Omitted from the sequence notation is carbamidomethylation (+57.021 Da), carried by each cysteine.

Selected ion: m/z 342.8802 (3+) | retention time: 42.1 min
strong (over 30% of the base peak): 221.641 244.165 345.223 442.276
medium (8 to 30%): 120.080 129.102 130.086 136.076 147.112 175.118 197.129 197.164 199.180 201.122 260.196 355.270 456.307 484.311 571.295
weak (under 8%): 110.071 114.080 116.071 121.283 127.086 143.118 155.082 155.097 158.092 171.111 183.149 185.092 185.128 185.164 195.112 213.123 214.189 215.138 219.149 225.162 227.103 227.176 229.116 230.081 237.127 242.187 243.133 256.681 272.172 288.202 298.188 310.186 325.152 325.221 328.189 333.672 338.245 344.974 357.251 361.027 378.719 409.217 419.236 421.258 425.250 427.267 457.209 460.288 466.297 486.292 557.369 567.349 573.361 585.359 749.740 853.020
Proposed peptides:
1. KIIETPGIR (0.99)
Modified residues: none; Calculated mass: 1025.6233 Da; Error: -4.4 ppm; Explained intensity: 52%; Cleavages seen: 7 of 8; Protein match: Leucine-rich PPR motif-containing protein, mitochondrial (Lrpprc, G3GV47)
Ions assigned:
ion	m/z
y4	442.276
y4^2	221.641
y3	345.223
y1	175.118
b4	484.311
b3	355.270
II-CO internal	199.180
y4-NH3	425.250
b5	585.359
y2	288.202
PG internal	155.082
b2	242.187
IE-CO internal	215.138
b5-H2O	567.349
GI-CO internal	143.118
b4-H2O	466.297
b3-NH3	338.245
y1-NH3	158.092
II internal	227.176
IE internal	243.133
b2-NH3	225.162
a2	214.189
PG-CO internal	127.086
GI internal	171.111

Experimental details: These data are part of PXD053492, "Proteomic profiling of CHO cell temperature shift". The sample was taken from Cricetulus griseus. Experimental condition: strain: CHO-K1 (monoclonal antibody producing); material: cells; medium: SFM-II; treatment: temperature shift to 31 °C. Peptides were generated by digestion with trypsin. Instrument: Orbitrap Eclipse (fragmentation by HCD).